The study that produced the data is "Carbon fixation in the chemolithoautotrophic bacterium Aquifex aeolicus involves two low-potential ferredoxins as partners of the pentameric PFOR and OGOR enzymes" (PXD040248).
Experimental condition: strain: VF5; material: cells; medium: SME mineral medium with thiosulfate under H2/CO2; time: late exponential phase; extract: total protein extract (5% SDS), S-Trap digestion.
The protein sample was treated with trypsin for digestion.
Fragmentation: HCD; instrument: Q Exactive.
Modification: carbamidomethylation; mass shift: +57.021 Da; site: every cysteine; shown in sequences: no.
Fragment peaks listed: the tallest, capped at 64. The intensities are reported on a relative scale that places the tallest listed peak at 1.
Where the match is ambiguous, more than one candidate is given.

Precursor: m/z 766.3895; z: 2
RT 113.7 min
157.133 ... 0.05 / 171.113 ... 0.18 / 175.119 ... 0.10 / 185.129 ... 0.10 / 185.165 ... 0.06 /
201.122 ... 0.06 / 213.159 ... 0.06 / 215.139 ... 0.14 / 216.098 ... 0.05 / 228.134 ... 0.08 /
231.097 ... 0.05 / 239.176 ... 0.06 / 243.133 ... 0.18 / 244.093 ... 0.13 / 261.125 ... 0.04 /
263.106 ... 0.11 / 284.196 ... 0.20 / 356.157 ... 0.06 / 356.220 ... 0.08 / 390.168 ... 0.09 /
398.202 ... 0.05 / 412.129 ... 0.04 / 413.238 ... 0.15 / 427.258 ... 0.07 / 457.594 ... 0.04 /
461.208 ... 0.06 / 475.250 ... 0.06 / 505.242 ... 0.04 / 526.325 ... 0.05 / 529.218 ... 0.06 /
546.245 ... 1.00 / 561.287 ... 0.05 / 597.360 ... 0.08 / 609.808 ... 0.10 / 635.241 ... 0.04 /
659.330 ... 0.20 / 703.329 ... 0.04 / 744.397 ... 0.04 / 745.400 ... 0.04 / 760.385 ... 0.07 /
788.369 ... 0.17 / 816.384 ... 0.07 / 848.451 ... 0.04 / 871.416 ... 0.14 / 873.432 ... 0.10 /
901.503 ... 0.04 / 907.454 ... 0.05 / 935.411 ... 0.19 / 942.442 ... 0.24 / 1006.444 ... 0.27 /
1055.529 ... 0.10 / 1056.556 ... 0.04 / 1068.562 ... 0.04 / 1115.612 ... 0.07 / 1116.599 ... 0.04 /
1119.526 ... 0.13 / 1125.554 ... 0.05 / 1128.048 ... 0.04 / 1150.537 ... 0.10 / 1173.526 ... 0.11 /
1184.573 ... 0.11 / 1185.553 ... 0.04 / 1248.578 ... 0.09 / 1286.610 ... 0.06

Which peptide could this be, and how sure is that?
* AVLELAM(+15.99)EIPNCR (probable)

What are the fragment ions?
157.133 (int. LA-CO) | 171.113 (b2) | 175.119 (y1) | 185.129 (int. LA) | 185.165 (int. VL-CO) | 213.159 (int. VL) | 215.139 (int. LE-CO) | 243.133 (int. LE) | 284.196 (b3) | 356.220 (int. LEL) | 390.168 (int. M(+15.99)EI) | 413.238 (b4) | 427.258 (int. LELA) | 461.208 (int. ELAM(+15.99)) | 526.325 (b5) | 529.218 (y4-NH3) | 546.245 (y4) | 597.360 (b6) | 659.330 (y5) | 744.397 (b7) | 788.369 (y6) | 873.432 (b8) | 935.411 (y7) | 942.442 (y8-CH4SO) | 1006.444 (y8) | 1055.529 (y9-CH4SO) | 1119.526 (y9) | 1184.573 (y10-CH4SO) | 1248.578 (y10)

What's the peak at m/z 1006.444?
m/z 1006.444 = y8; the last 8 residues (AMEIPNCR), charge 1+.

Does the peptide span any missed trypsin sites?
None.

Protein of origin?
2-oxoglutarate:ferredoxin oxidoreductase (aq_1166, O67228), residues 85 to 97.

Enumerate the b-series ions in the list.
b2, b3, b4, b5, b6, b7 and b8.